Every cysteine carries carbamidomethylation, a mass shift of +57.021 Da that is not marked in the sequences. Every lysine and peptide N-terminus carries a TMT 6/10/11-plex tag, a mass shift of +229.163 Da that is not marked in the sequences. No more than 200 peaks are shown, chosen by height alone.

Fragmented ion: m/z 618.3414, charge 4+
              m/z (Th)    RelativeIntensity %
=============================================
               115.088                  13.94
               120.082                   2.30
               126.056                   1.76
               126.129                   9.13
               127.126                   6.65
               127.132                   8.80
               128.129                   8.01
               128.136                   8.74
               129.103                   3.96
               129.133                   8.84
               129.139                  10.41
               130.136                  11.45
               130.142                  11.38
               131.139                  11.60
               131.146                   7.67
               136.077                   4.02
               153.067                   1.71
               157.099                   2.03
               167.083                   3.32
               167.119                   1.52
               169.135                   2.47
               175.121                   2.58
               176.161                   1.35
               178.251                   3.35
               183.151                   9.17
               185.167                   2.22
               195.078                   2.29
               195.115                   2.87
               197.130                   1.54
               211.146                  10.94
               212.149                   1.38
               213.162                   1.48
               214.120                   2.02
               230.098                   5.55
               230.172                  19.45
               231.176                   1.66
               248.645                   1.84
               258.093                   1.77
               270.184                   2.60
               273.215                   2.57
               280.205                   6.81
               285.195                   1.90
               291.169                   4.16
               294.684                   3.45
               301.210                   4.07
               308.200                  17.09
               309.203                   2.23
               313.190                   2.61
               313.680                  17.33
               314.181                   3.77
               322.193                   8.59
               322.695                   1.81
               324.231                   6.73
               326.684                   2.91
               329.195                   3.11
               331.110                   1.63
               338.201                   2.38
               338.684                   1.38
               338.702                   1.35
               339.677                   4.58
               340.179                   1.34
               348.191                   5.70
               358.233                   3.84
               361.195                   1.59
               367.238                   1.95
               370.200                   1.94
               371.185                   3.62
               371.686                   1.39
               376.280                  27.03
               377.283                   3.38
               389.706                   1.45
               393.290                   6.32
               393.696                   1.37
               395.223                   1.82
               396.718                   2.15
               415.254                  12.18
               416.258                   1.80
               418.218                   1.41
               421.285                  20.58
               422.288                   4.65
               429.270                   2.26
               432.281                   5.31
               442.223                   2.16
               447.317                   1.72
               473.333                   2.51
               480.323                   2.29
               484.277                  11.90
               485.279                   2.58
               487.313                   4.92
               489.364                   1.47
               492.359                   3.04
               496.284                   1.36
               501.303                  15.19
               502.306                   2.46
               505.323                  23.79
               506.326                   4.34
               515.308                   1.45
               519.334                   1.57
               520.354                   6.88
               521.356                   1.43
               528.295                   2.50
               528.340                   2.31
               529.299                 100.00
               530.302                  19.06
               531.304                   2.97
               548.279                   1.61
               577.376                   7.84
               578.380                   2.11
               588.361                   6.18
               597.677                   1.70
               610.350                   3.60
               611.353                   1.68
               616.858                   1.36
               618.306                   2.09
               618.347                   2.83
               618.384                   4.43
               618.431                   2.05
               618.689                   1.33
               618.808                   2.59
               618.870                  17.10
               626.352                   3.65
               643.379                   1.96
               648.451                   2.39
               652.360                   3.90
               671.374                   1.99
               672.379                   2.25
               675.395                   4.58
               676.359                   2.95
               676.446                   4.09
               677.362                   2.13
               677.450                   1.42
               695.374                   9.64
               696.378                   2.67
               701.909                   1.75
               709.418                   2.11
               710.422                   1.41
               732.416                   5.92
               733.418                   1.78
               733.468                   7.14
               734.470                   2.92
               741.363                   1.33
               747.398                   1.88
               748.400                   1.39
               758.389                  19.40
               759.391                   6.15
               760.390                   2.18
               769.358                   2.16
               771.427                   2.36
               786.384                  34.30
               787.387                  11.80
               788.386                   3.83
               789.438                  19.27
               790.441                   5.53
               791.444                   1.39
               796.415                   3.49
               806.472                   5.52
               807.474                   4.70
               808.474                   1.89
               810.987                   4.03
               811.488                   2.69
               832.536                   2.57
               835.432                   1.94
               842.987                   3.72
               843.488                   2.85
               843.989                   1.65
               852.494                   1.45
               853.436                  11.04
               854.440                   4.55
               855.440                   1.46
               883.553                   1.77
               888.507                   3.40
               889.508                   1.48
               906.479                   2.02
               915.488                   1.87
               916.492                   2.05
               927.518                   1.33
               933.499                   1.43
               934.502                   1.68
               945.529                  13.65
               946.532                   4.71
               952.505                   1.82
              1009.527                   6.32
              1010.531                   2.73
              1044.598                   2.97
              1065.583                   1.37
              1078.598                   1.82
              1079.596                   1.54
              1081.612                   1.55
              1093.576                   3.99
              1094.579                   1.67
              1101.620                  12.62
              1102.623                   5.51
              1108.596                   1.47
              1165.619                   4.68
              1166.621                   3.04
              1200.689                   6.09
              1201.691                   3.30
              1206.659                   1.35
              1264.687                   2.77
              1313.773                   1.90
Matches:
* AGGNPCPPIIVGVGVGGSM[Oxidation]EK: almost certain
Modifications: oxidation on M19
Chemical formula: C101[13C]8H182N26[15N]2O32S2
Bond coverage: 18 of 20
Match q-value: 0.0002
Residues the ladder does not order: P7-I9
Fragment ions:
| m/z | ion |
|---|---|
| 529.299 | b4 |
| 786.384 | b6 |
| 376.280 | y1 |
| 505.323 | y2 |
| 421.285 | internal PPII |
| 230.172 | whole tag |
| 758.389 | a6 |
| 789.438 | y6-CH4SO |
| 530.302 | b4 isotope |
| 308.200 | internal PPI |
| 501.303 | a4 |
| 945.529 | y8-CH4SO |
| 1101.620 | y10-CH4SO |
| 415.254 | b3 |
| 787.387 | b6 isotope |
| 131.139 | tag reporter |
| 130.136 | tag reporter |
| 130.142 | tag reporter |
| 853.436 | y6 |
| 129.139 | tag reporter |
| 126.129 | tag reporter |
| 129.133 | tag reporter |
| 127.132 | tag reporter |
| 128.136 | tag reporter |
| 128.129 | tag reporter |
| 577.376 | internal PPIIVG |
| 131.146 | tag reporter |
| 520.354 | internal PPIIV |
| 324.231 | internal PII |
| 127.126 | tag reporter |
| 1009.527 | y8 |
| 588.361 | y3-CH4SO |
| 759.391 | a6 isotope |
| 1200.689 | y11-CH4SO |
| 732.416 | y5-CH4SO |
| 790.441 | y6-CH4SO isotope |
| 1102.623 | y10-CH4SO isotope |
| 487.313 | y2-H2O |
| 946.532 | y8-CH4SO isotope |
| 1165.619 | y10 |
| 422.288 | internal PPII isotope |
| 675.395 | y4-CH4SO |
| 854.440 | y6 isotope |
| 506.326 | y2 isotope |
| 301.210 | b1 |
| 810.987 | y15-CH4SO^2+ |
| 1093.576 | b9 |
| 652.360 | y3 |
| 358.233 | b2 |
| 788.386 | b6 2nd isotope |
| 842.987 | y15^2+ |
| 626.352 | b5 |
| 796.415 | y5 |
| 294.684 | y3-CH4SO^2+ |
| 888.507 | y7-CH4SO |
| 377.283 | y1 isotope |
| 1201.691 | y11-CH4SO isotope |
| 1166.621 | y10 isotope |
| 531.304 | b4 2nd isotope |
| 1044.598 | y9-CH4SO |
| 326.684 | y3^2+ |
| 843.488 | y15^2+ isotope |
| 1264.687 | y11 |
| 1010.531 | y8 isotope |
| 811.488 | y15-CH4SO^2+ isotope |
| 313.190 | internal VGVG |
| 270.184 | internal IVG |
| 273.215 | a1 |
| 502.306 | a4 isotope |
| 338.201 | y4-CH4SO^2+ |
| 480.323 | internal PIIVG |
| 309.203 | internal PPI isotope |
| 760.390 | a6 2nd isotope |
| 769.358 | b6-NH3 |
| 578.380 | internal PPIIVG isotope |
| 214.120 | internal GVG |
| 370.200 | y4^2+ |
| 835.432 | y6-H2O |
| 1313.773 | y12-CH4SO |
| 952.505 | y7 |
| 416.258 | b3 isotope |
| 733.418 | y5-CH4SO isotope |
| 934.502 | y7-H2O |
| 1094.579 | b9 isotope |
| 231.176 | whole tag isotope |
| 843.989 | y15^2+ 2nd isotope |
| 361.195 | y4-H2O^2+ |
| 889.508 | y7-CH4SO isotope |
| 1108.596 | y9 |
| 855.440 | y6 2nd isotope |
| 389.706 | y5-H2O^2+ |
| 521.356 | internal PPIIV isotope |
| 418.218 | y6-H2O^2+ |
| 791.444 | y6-CH4SO 2nd isotope |
| 1065.583 | a9 |
| 338.702 | y4-CH4SO^2+ isotope |
| 1206.659 | b10 |

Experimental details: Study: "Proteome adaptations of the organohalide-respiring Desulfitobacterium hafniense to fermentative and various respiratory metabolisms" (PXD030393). The sample is from Desulfitobacterium hafniense DCB-2. Sample conditions: strain: DCB-2; material: cells; extract: OFF-Gel peptide fraction; fraction: 07. Cleaved with trypsin. The instrument in this experiment was Orbitrap Fusion Lumos; ions were fragmented by HCD.